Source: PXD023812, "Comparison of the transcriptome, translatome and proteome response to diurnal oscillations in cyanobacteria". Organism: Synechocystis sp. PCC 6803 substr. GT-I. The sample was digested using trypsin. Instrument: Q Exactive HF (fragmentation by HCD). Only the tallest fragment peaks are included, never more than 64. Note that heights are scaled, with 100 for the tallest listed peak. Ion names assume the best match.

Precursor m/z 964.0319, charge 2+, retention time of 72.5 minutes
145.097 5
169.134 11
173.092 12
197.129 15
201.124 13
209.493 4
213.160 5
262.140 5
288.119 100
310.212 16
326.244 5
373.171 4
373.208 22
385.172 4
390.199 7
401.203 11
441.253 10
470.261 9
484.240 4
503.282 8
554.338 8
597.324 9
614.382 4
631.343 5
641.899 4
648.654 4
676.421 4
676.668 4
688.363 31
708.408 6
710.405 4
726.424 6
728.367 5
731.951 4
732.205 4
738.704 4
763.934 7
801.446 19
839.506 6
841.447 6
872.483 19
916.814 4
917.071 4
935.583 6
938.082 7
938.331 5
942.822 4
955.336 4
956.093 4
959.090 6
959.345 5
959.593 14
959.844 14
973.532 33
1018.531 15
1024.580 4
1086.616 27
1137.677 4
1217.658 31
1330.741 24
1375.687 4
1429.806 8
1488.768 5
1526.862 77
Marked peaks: 262.14 y2+ +DK, 390.20 y3+ +Q, 503.28 y4+ +I, 631.34 y5+ +Q, 688.36 y6+ +G, 801.45 y7+ +L, 872.48 y8+ +A, 973.53 y9+ +T, 1086.62 y10+ +L, 1217.66 y11+ +M, 1330.74 y12+ +L, 1429.81 y13+ +V, 1526.86 y14+ +P, 763.93 y14++, 173.09 b2+ +TA, 288.12 b3+ +D, 401.20 b4+ +I, 597.32 b6+ +PV, 710.41 b7+ +L, 841.45 b8+ +M, 373.17 y3-NH3+, 145.10 a2+, 373.21 a4+, 169.13 internal-PV-CO, 197.13 internal-PV, 213.16 internal-VL, 310.21 internal-IPV, 441.25 internal-PVLM, 554.34 internal-PVLML
Possible peptides:
  TADIPVLMLTALGQIQDK | 99%
PTMs: none
Theoretical neutral mass: 1926.0496 Da
Mass error: -0.2 ppm
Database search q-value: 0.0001
Source protein: DNA-binding dual master transcriptional regulator RpaA (rpaA, Q55890)
Residues: 73-90
Species: Synechocystis sp.
Residues whose order the peaks leave open: T1-A2, D17-K18